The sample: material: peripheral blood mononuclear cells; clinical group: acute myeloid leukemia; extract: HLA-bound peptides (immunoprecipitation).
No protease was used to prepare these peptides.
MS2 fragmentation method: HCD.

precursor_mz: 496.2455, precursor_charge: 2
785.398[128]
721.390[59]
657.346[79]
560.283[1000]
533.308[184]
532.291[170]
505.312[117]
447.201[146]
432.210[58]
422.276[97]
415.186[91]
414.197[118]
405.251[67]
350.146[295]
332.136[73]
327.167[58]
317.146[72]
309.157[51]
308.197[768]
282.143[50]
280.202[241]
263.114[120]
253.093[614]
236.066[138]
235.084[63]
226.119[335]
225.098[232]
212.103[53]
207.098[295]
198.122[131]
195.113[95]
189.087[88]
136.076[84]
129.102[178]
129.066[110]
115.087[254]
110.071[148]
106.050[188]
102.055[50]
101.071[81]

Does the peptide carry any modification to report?
Modifications to report: none.

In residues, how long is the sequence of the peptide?
Length: 9 residues.

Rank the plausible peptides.
DHPPLPQTS (99%)

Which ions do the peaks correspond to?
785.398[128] [b7]
721.390[59] [y7-H2O]
657.346[79] [unassigned]
560.283[1000] [b5]
533.308[184] [internal PPLPQ]
532.291[170] [a5]
505.312[117] [unassigned]
447.201[146] [b4]
432.210[58] [y4]
422.276[97] [unassigned]
415.186[91] [y4-NH3]
414.197[118] [y4-H2O]
405.251[67] [internal PPLP]
350.146[295] [b3]
332.136[73] [b3-H2O]
327.167[58] [internal PQT]
317.146[72] [y3-H2O]
309.157[51] [internal PQT-H2O]
308.197[768] [internal PPL]
282.143[50] [unassigned]
280.202[241] [unassigned]
263.114[120] [unassigned]
253.093[614] [b2]
236.066[138] [unassigned]
235.084[63] [b2-H2O]
226.119[335] [internal PQ]
225.098[232] [a2]
212.103[53] [unassigned]
207.098[295] [y2]
198.122[131] [internal PQ-CO]
195.113[95] [internal PP]
189.087[88] [y2-H2O]
136.076[84] [unassigned]
129.102[178] [unassigned]
129.066[110] [unassigned]
115.087[254] [unassigned]
110.071[148] [Imm-H]
106.050[188] [y1]
102.055[50] [unassigned]
101.071[81] [Imm-Q]